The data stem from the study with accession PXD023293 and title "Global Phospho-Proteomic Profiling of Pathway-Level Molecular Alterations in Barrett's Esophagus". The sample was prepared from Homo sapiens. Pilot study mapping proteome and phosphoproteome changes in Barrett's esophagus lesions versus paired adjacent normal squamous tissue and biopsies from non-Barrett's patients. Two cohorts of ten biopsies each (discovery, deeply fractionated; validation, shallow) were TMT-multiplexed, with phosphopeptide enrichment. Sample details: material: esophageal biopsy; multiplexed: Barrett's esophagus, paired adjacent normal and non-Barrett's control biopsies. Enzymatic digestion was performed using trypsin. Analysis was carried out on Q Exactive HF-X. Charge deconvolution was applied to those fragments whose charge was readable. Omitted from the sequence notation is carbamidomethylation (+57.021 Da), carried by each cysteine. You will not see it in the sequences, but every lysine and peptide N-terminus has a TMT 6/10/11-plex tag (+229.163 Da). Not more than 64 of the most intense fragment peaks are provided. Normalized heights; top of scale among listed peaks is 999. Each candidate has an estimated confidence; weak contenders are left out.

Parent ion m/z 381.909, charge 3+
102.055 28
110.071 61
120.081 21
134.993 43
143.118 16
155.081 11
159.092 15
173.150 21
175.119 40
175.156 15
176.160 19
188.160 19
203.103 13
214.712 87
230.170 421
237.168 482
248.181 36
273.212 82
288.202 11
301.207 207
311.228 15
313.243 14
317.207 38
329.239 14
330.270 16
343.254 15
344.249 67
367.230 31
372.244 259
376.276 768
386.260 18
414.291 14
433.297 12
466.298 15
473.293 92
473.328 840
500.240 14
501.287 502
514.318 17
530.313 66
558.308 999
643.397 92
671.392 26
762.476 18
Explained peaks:
376.276,y1+
473.328,y2+
237.168,y2++
301.207,b1+
372.244,b2+
501.287,b3+
558.308,b4+
671.392,b5+
273.212,a1+
344.249,a2+
473.293,a3+
530.313,a4+
643.397,a5+
102.055,E immonium
230.170,whole tag
Best hit: AAEGIPK
Reliability: 95%
Mods: only the fixed ones; Molecular formula: C46[13C]8H92N10[15N]2O14; Share of listed intensity explained: 88%; From protein: Collagen alpha-3(VI) chain (COL6A3, P12111); Location: 545-551; Taxon: Homo sapiens